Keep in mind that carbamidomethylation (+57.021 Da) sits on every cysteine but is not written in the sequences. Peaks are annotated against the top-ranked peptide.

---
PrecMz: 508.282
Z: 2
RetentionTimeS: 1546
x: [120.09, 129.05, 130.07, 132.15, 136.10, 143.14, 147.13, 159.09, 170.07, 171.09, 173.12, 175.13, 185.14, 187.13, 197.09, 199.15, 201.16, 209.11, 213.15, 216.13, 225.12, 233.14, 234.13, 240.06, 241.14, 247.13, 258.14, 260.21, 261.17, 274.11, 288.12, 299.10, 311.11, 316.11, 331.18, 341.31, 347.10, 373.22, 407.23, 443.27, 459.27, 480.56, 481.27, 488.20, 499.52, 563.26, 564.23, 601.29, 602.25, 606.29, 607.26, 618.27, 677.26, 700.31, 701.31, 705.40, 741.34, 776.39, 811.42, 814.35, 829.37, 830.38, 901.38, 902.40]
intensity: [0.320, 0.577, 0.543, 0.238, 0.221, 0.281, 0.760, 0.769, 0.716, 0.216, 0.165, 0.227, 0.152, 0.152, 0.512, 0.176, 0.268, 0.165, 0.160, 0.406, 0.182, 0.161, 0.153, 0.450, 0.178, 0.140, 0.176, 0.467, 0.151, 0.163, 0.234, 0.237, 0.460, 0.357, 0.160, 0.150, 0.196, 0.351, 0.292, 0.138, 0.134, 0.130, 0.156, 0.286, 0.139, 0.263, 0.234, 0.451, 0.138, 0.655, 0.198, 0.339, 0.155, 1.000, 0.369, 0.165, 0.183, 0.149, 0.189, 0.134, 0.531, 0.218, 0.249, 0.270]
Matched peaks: 147.13 (y(1) +K), 260.21 (y(2) +I), 331.18 (y(3) +A), 459.27 (y(4) +Q), 606.29 (y(5) +F), 705.40 (y(6) +V), 776.39 (y(7) +A), 240.06 (b(2) +[-17.0265]-QQ), 311.11 (b(3) +A), 129.05 (y(1)-18), 499.52 (prec-18(2+)), 120.09 (immonium F), 607.26 (y(5) iso1)
Match: [-17.0265]-QQAVFQAIK
How sure: secure
Modified residues: cyclisation to pyroglutamate on the N-terminus
Matched intensity: 25%
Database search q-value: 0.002
Residues the ladder does not order: Q1-Q2

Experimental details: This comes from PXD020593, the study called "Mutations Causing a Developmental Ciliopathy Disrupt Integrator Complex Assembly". The study's record names Drosophila melanogaster and Homo sapiens. Protein digestion was performed with trypsin. Acquisition was done on Orbitrap Fusion. Fragment m/z values are accurate only to about 0.5.